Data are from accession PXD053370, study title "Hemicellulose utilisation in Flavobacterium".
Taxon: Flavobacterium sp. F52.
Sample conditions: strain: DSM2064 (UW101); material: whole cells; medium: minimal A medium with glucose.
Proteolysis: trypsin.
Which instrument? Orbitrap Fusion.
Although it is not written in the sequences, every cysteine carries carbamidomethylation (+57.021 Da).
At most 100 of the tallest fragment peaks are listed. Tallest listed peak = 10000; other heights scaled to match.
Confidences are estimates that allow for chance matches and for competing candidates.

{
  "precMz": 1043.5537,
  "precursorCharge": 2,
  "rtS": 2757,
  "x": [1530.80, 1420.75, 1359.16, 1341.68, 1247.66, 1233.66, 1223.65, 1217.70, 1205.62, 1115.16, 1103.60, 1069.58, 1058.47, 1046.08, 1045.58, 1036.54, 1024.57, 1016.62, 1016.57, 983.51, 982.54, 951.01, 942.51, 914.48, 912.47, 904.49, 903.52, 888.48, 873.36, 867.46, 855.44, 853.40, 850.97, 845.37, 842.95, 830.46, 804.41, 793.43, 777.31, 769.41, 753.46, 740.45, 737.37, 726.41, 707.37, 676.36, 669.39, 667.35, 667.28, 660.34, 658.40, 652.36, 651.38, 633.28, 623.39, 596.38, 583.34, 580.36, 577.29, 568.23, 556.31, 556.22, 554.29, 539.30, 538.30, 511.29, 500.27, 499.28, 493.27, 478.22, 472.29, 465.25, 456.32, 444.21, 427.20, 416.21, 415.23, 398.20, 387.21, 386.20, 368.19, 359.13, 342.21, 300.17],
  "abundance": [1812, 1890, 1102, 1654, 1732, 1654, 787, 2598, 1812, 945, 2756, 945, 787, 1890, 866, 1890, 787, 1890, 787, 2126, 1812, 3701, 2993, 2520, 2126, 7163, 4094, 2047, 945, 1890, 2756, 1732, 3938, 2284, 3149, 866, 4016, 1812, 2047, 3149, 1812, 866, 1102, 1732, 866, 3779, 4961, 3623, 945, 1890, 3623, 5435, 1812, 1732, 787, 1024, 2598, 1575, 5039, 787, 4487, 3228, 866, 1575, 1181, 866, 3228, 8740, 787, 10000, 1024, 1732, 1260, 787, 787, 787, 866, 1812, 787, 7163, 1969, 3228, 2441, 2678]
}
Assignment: NASILGLGEQSIVQVVTDSR
Confidence: confident
Mods: none; Calculated monoisotopic mass: 2085.1066 Da; Backbone bonds with an ion: 13 of 19; Order not shown by the fragments: N1-A2, S3-I4, I12-V13, T17-R20
Fragment matches: y4+ 478.22; y5+ 577.29; y6+ 676.36; y7+ 804.41; y9+ 1016.57; y10+ 1103.60; y14+ 1530.80; y16++ 850.97; y18++ 951.01; b4+ 386.20; b5+ 499.28; b6+ 556.31; b7+ 669.39; b8+ 726.41; b9+ 855.44; b10+ 983.51; y18-NH3++ 942.51; b4-H2O+ 368.19; b6-H2O+ 538.30; b7-H2O+ 651.38; b7-NH3+ 652.36